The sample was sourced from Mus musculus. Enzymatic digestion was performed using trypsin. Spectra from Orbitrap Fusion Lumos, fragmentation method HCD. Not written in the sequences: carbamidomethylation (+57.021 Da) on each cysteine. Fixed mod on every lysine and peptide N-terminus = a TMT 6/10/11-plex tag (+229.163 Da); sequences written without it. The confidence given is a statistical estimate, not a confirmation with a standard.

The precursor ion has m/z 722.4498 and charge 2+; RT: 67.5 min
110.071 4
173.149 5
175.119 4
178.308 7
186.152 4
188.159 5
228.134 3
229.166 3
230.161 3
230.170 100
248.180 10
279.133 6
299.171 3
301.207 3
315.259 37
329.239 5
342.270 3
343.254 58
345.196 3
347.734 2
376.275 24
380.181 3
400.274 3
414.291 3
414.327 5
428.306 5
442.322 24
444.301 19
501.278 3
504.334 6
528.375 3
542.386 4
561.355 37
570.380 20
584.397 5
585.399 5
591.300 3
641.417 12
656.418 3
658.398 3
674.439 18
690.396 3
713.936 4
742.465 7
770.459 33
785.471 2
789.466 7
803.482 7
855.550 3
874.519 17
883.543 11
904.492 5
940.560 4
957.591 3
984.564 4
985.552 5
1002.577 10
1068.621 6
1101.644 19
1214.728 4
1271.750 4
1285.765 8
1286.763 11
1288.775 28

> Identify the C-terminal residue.
The residue is lysine (K).

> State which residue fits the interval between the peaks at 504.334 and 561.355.
Gap of 57.021 observed, consistent with residue mass 57.021 for glycine (G).

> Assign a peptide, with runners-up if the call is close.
{"IVQAEIGQK": "high, 99%"}

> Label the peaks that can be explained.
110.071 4 unknown
173.149 5 unknown
175.119 4 unknown
178.308 7 unknown
186.152 4 unknown
188.159 5 unknown
228.134 3 int. VQ
229.166 3 unknown
230.161 3 unknown
230.170 100 cleaved tag
248.180 10 unknown
279.133 6 unknown
299.171 3 int. VQA
301.207 3 unknown
315.259 37 a(1)+
329.239 5 unknown
342.270 3 unknown
343.254 58 b(1)+
345.196 3 unknown
347.734 2 unknown
376.275 24 y(1)+
380.181 3 unknown
400.274 3 unknown
414.291 3 unknown
414.327 5 a(2)+
428.306 5 unknown
442.322 24 b(2)+
444.301 19 unknown
501.278 3 unknown
504.334 6 y(2)+
528.375 3 unknown
542.386 4 a(3)+
561.355 37 y(3)+
570.380 20 b(3)+
584.397 5 unknown
585.399 5 unknown
591.300 3 unknown
641.417 12 b(4)+
656.418 3 unknown
658.398 3 unknown
674.439 18 y(4)+
690.396 3 unknown
713.936 4 prec-NH3++
742.465 7 a(5)+
770.459 33 b(5)+
785.471 2 y(5)-H2O+
789.466 7 unknown
803.482 7 y(5)+
855.550 3 a(6)+
874.519 17 y(6)+
883.543 11 b(6)+
904.492 5 unknown
940.560 4 b(7)+
957.591 3 unknown
984.564 4 y(7)-H2O+
985.552 5 y(7)-NH3+
1002.577 10 y(7)+
1068.621 6 b(8)+
1101.644 19 y(8)+
1214.728 4 unknown
1271.750 4 unknown
1285.765 8 unknown
1286.763 11 unknown
1288.775 28 unknown

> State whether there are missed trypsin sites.
It has none.

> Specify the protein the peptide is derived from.
Catenin delta-1 (Ctnnd1, P30999), residues 561 to 569; the same sequence is also encoded elsewhere (other genes: 2).

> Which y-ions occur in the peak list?
y1, y2, y3, y4, y5, y6, y7 and y8.